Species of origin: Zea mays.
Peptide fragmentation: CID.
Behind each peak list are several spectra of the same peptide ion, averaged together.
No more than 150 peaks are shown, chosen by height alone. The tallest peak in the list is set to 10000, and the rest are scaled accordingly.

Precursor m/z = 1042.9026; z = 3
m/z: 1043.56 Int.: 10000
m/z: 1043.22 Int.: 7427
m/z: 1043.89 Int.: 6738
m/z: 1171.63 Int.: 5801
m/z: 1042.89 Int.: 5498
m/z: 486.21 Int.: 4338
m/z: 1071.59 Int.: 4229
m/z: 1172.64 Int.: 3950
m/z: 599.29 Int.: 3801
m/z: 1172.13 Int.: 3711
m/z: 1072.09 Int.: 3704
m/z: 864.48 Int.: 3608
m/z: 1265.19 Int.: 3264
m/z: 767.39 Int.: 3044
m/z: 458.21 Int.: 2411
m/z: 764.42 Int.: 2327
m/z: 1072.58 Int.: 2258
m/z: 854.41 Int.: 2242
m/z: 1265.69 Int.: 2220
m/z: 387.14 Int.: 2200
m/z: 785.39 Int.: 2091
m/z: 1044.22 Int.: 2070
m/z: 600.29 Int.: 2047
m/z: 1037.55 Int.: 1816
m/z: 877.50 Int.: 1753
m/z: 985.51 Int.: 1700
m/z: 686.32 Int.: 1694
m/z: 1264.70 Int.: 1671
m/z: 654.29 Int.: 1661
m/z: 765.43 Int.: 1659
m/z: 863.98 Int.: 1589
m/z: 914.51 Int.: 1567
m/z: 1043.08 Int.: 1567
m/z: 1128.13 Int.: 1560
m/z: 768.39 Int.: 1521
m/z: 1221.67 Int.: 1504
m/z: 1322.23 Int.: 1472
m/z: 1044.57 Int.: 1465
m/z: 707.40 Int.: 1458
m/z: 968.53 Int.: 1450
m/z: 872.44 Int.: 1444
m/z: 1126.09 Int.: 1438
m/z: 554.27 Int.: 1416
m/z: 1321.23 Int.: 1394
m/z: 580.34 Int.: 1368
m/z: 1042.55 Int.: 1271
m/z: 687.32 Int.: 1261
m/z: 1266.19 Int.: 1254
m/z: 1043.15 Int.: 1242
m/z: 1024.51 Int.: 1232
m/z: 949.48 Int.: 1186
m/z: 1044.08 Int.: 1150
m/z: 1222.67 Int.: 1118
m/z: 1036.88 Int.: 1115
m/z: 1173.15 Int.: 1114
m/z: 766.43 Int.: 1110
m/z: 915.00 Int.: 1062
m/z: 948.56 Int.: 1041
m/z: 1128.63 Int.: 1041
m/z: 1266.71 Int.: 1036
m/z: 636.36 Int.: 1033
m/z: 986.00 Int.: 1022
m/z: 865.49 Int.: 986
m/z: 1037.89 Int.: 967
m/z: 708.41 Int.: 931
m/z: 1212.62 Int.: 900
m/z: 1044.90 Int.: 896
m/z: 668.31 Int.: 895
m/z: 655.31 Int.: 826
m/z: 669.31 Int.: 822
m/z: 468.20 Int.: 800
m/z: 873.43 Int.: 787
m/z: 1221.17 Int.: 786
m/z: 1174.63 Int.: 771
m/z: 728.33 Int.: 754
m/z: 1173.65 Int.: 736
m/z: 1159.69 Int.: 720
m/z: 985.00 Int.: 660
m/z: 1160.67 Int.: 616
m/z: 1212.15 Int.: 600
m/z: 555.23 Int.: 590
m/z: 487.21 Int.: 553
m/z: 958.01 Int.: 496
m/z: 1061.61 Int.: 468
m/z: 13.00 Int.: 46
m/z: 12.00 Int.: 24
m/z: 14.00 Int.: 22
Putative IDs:
1) DGVDVLSVSLGGISTPLDKDPIAIGAFAAVTK (99%)
Modifications: none
Formula: C140H232N34O46
Intensity explained: 77%
Bonds covered: 17 of 31
Peak assignments:
m/z 636.36: y6
m/z 707.40: y7
m/z 764.42: y8
m/z 877.50: y9
m/z 948.56: y10
m/z 1061.61: y11
m/z 863.98: y17^2
m/z 914.51: y18^2
m/z 958.01: y19^2
m/z 1071.59: y22^2
m/z 1128.13: y23^2
m/z 1171.63: y24^2
m/z 1221.17: y25^2
m/z 1264.70: y26^2
m/z 1321.23: y27^2
m/z 387.14: b4
m/z 486.21: b5
m/z 599.29: b6
m/z 686.32: b7
m/z 785.39: b8
m/z 872.44: b9
m/z 985.51: b10
m/z 1212.62: b13
m/z 985.00: b20^2
m/z 1212.15: y25-H2O^2
m/z 468.20: b5-H2O
m/z 668.31: b7-H2O
m/z 767.39: b8-H2O
m/z 854.41: b9-H2O
m/z 1024.51: b11-H2O
m/z 458.21: a5
m/z 1036.88: parent-H2O^3
m/z 1042.89: parent^3
m/z 487.21: b5 iso1
m/z 600.29: b6 iso1
m/z 687.32: b7 iso1
m/z 708.41: y7 iso1
m/z 765.43: y8 iso1
m/z 766.43: y8 iso2
m/z 768.39: b8-H2O iso1
m/z 873.43: b9 iso1
m/z 915.00: y18^2 iso1
m/z 1043.22: parent^3 iso1
m/z 1043.56: parent^3 iso2
m/z 1043.89: parent^3 iso3
m/z 1072.09: y22^2 iso1
m/z 1072.58: y22^2 iso2
m/z 1128.63: y23^2 iso1
m/z 1172.13: y24^2 iso1
m/z 1172.64: y24^2 iso2
m/z 1173.15: y24^2 iso3
m/z 1221.67: y25^2 iso1
m/z 1265.19: y26^2 iso1
m/z 1265.69: y26^2 iso2
m/z 1266.19: y26^2 iso3